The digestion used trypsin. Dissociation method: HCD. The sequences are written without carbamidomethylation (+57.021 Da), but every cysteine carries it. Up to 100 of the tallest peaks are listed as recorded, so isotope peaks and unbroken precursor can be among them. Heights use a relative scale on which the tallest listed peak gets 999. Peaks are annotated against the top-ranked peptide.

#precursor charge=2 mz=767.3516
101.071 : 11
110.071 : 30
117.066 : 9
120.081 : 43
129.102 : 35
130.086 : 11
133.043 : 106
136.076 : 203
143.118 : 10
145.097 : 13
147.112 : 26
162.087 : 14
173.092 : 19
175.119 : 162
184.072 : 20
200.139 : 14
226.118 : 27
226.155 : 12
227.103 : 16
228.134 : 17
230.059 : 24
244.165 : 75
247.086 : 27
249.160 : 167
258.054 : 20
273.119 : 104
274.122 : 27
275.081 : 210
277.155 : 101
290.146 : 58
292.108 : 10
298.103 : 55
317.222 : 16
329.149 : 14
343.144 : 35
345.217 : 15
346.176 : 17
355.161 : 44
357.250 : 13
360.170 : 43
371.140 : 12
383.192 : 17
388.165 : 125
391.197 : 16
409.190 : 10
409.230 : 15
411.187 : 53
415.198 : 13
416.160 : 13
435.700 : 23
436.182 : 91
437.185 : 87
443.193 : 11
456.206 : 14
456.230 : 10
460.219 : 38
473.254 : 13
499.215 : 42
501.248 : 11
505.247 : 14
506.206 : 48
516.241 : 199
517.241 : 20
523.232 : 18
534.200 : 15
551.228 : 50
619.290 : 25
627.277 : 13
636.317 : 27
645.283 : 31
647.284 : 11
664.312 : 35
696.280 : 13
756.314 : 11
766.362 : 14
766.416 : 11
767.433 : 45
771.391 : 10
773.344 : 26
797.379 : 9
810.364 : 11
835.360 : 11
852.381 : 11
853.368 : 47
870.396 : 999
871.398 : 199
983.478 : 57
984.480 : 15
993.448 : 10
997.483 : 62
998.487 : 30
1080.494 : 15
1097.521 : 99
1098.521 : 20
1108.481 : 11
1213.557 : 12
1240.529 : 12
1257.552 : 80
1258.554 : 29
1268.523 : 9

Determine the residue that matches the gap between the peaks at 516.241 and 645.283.
Gap: 129.042 | Match: glutamine (Q) with deamidation | Residue mass: 129.043

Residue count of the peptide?
Length: 12 residues.

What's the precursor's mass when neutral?
First m/z − 1.00728, then × 2: 1532.689 Da.

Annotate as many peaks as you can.
y7 870.396; CN internal 275.081; imm(Y) 136.076; y4 516.241; y7 iso1 871.398; a2 249.160; y1 175.119; LCN internal 388.165; imm(C(cam)) 133.043; y2-NH3 273.119; b2 277.155; y9 1097.521; y10 1257.552; y2 290.146; y8 983.478; b4 551.228; y7-NH3 853.368; PQQ[+0.9840] internal 355.161; y4-NH3 499.215; b5 664.312; y5 645.283; y10 iso1 1258.554; CN-CO internal 247.086; PQ internal 226.118; LC internal 274.122; a5 636.317; y6 773.344; y7++ 435.700; y9 iso1 1098.521; y4 iso1 517.241; a4 523.232; NI internal 228.134; Q[+0.9840]P internal 227.103; y8 iso1 984.480; b4-NH3 534.200; y9-NH3 1080.494; NI-CO internal 200.139; y5-H2O 627.277; PQQ[+0.9840]PED internal 696.280; y10-NH3 1240.529; imm(Q) 101.071; y6-NH3 756.314; b5-NH3 647.284; LCNI internal 501.248; y7-H2O 852.381; a3 409.190

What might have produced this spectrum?
YLCNIPQQ[+0.9840]PEDR, 95%

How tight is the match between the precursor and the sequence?
We calculate m/z 767.3537, so the error is -2.8 ppm.

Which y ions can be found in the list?
y1, y2, y4, y5, y6, y7, y8, y9 and y10.

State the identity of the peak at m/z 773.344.
The signal at m/z 773.344 is annotated y6: the last 6 residues (QQPEDR), charge 1+.